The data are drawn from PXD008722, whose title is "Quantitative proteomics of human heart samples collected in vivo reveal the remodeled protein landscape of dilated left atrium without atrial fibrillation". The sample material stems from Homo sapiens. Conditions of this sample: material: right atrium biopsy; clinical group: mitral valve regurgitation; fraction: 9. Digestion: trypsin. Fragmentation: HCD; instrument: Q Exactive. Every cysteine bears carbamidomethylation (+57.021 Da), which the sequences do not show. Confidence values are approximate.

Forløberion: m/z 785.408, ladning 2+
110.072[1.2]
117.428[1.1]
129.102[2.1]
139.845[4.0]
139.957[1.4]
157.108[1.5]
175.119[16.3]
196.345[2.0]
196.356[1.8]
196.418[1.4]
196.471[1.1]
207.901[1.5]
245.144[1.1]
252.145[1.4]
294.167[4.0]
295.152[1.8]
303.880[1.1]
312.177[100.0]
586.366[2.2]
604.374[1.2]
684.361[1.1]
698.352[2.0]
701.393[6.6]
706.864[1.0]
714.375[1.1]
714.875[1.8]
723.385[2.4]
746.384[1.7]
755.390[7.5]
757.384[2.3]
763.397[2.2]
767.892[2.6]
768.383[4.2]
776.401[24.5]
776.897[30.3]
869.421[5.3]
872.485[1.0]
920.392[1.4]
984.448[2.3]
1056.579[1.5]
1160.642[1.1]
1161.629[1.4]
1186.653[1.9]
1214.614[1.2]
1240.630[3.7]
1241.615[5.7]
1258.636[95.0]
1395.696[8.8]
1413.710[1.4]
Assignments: 175.119 -> y1, 312.177 -> y2, 869.421 -> y7, 984.448 -> y8, 586.366 -> b5, 701.393 -> b6, 1056.579 -> b9, 1258.636 -> b11, 1395.696 -> b12, 698.352 -> b12++, 157.108 -> y1-H2O, 294.167 -> y2-H2O, 295.152 -> y2-NH3, 684.361 -> b6-NH3, 1240.630 -> b11-H2O, 1241.615 -> b11-NH3, 776.401 -> precursor-H2O++, 776.897 -> precursor-NH3++, 110.072 -> imm. H
Interpretation: KSTLRDQINSDHR
Certainty: high, 90%
Backbone bonds with an ion: 5 of 12
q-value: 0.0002
Source protein: Splicing factor 3A subunit 3 (SF3A3, Q12874)
Species: Homo sapiens
Precursor neutral mass: 1568.801 Da